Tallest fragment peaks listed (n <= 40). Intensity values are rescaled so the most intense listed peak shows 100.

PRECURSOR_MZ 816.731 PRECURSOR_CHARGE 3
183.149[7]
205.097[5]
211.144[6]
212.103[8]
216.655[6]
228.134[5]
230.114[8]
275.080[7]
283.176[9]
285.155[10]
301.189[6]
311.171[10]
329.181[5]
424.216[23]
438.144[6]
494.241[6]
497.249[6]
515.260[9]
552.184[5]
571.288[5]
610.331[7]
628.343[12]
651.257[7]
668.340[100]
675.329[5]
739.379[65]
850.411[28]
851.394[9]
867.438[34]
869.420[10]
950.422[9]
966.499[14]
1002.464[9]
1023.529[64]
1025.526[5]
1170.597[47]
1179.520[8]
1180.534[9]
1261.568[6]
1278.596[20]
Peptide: AGTVWINC[+57.0215]YNVFGVQAPFGGYK, 0.99
Modifications: carbamidomethylation on C8; Formula: C115H162N28O30S; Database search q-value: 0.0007; Measured neutral mass: 2447.171 Da; Order taken from the database: A1-T3, N7-N10, G19-K22
Identified fragments: 205.097 -> int FG, 212.103 -> b3-H2O, 228.134 -> int IN, 230.114 -> b3, 275.080 -> int NC[+57.0215], 285.155 -> int GVQ, 301.189 -> a4, 311.171 -> b4-H2O, 329.181 -> b4, 424.216 -> y4, 438.144 -> int NC[+57.0215]Y, 497.249 -> b5-H2O, 515.260 -> b5, 552.184 -> int NC[+57.0215]YN, 571.288 -> y5, 610.331 -> b6-H2O, 628.343 -> b6, 668.340 -> y6, 739.379 -> y7, 850.411 -> y8-NH3, 867.438 -> y8, 966.499 -> y9, 1023.529 -> y10, 1170.597 -> y11, 1179.520 -> b10, 1261.568 -> b11-NH3, 1278.596 -> b11

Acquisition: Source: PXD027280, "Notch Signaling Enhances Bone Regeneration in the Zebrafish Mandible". In terms of species, the sample is from Danio rerio. Sample conditions: material: regenerating mandible tissue. Digestion was done with trypsin. The experiment used Q Exactive HF as its mass spectrometer. Processing: isotope clusters collapsed and converted to charge 1; other peaks left as measured.